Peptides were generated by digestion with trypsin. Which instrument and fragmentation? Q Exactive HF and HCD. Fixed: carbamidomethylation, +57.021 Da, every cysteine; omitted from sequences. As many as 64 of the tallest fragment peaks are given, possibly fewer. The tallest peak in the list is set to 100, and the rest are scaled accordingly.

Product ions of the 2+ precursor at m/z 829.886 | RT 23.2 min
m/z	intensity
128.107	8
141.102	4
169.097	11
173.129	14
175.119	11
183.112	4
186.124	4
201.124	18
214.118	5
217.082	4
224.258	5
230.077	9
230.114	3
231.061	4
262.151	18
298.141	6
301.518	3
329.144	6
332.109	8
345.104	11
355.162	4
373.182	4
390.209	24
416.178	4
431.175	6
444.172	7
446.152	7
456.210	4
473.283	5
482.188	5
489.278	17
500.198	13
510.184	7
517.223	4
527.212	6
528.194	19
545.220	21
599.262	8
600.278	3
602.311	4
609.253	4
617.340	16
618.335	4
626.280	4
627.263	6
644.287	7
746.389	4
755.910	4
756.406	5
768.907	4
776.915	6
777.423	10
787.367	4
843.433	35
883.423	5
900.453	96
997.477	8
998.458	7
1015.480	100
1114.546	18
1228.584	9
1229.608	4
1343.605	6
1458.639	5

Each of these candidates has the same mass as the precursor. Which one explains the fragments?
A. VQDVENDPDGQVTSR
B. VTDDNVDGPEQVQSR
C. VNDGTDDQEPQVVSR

B

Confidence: confident, 99%
Ion assignments: 173.129 is a2, 175.119 is y1, 183.112 is b2-18, 186.124 is internal NV-28, 201.124 is b2, 214.118 is internal NV, 217.082 is internal TD, 230.077 is internal DN, 231.061 is internal DD, 262.151 is y2, 298.141 is b3-18, 329.144 is internal DNV, 332.109 is internal TDD, 345.104 is internal DDN, 355.162 is internal PEQ, 373.182 is y3-17, 390.209 is y3, 431.175 is b4, 444.172 is internal DDNV, 446.152 is internal TDDN, 489.278 is y4, 517.223 is a5, 527.212 is b5-18, 528.194 is b5-17, 545.220 is b5, 617.340 is y5, 626.280 is b6-18, 627.263 is b6-17, 644.287 is b6, 843.433 is y7, 883.423 is y8-17, 900.453 is y8, 997.477 is y9-18, 998.458 is y9-17, 1015.480 is y9, 1114.546 is y10, 1228.584 is y11, 1343.605 is y12, 1458.639 is y13